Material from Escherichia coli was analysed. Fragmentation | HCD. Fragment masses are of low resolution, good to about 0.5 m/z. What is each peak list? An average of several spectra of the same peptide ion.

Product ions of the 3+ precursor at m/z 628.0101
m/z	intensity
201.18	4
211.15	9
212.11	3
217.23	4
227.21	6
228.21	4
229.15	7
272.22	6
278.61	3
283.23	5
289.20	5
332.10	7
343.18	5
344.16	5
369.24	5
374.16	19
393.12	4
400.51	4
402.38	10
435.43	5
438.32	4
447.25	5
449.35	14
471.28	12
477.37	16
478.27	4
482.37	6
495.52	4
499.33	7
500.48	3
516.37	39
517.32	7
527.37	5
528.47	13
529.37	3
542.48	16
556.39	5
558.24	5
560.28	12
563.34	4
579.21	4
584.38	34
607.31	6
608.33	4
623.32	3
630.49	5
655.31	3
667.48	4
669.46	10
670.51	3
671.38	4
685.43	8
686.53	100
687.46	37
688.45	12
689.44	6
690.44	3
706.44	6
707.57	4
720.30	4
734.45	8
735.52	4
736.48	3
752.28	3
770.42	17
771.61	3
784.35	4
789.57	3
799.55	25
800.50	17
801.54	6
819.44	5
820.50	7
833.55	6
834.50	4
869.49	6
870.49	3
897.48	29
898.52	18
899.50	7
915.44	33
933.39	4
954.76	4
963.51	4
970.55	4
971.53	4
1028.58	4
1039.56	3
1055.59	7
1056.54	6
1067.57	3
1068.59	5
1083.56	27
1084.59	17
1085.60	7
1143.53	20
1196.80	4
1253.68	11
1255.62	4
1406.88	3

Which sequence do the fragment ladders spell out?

Taking the precursor at m/z 628.0101 with its charge of 3+, we get a neutral mass of 1881.008 Da.

y ladder, read from the C-terminal end, beginning with water plus a proton (19.018):
y2 289.20: +270.18 = a mass that would fit N + R
y3 402.38: +113.18 = L/I
y4 516.37: +113.99 = N
y6 686.53: +170.16 = a mass that would fit A + V, or G + L/I
y7 799.55: +113.02 = L/I
Taking the last y ion from MH+ leaves 1082.47 = an unresolved gap

The b series is read from the N-terminus and starts from a proton (1.007):
b2 227.21: +226.20 = a mass that would fit E + P, or L/I + L/I
b4 477.37: +250.16 = a mass that would fit C + F, or C + M(+15.99), or H + L/I, or S + Y
b6 734.45: +257.08 = a mass that would fit A + W, or E + K/Q, or R + T
b7 897.48: +163.03 = Y
b8 1083.56: +186.08 = W
b9 1196.80: +113.24 = L/I
b10 1253.68: +56.88 = G

Between the cleavages of b 1253.68 and y 516.37, by the precursor mass: 112.97 = L/I

That gives {226.20}{250.16}{257.08}YWLGLNL{270.18}; these steps do not settle the rest. L is written for L/I.

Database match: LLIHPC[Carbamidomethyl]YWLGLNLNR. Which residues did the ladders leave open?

- LL: calculated 226.168, observed 226.20
- IH: calculated 250.143, observed 250.16
- PC[Carbamidomethyl]: calculated 257.083, observed 257.08
- NR: calculated 270.144, observed 270.18
Its calculated mass is 1881.008 Da, and the precursor gives 1881.008.

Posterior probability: 0.99
Peak annotations:
289.20: y2
402.38: y3
516.37: y4
686.53: y6
799.55: y7
227.21: b2
477.37: b4
734.45: b6
897.48: b7
1083.56: b8
542.48: b8 2+
1196.80: b9
1253.68: b10
272.22: y2-NH3
499.33: y4-NH3
669.46: y6-NH3
556.39: b5-H2O
449.35: b7 2+ or a4
478.27: b4 13C
517.32: y4 13C
670.51: y6-NH3 13C
687.46: y6 13C
735.52: b6 13C
800.50: y7 13C
898.52: b7 13C
1084.59: b8 13C